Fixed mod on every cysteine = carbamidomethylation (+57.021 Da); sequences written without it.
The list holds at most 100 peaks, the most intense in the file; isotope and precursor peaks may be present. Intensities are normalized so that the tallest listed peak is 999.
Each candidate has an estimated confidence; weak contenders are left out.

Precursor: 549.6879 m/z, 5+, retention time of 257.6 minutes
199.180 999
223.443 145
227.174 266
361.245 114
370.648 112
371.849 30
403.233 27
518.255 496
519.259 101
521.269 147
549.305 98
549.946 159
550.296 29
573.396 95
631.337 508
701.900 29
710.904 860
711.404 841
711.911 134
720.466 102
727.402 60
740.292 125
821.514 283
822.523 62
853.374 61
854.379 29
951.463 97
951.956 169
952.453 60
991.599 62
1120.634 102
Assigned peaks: 370.65: b6++, 403.23: y3+, 518.26: y4+, 519.26: y4+ M+1, 631.34: y5+, 727.40: y6-NH3+, 740.29: b6+, 853.37: b7+, 854.38: b7+ M+1, 951.46: b16++
Assignment: RHDSDELVTTFELKTEVLLDEVR
Assignment confidence: fairly high
Molecular formula: C119H194N32O42; Theoretical neutral mass: 2743.4028 Da; Precursor mass error: +0.1 ppm; Matched intensity: 25%; Cleavages seen: 6 of 22; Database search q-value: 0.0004; Source protein: Aconitate hydratase B (acnB, Q88KF1); Position in protein: 318-340; Residues whose order the peaks leave open: R1-E6, V8-E16, V17-L18, E21-R23

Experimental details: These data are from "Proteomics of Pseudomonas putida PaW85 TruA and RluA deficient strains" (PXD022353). Sample origin: Pseudomonas putida KT2440. The peptides come from proteins digested with trypsin. For these measurements the instrument was LTQ Orbitrap XL.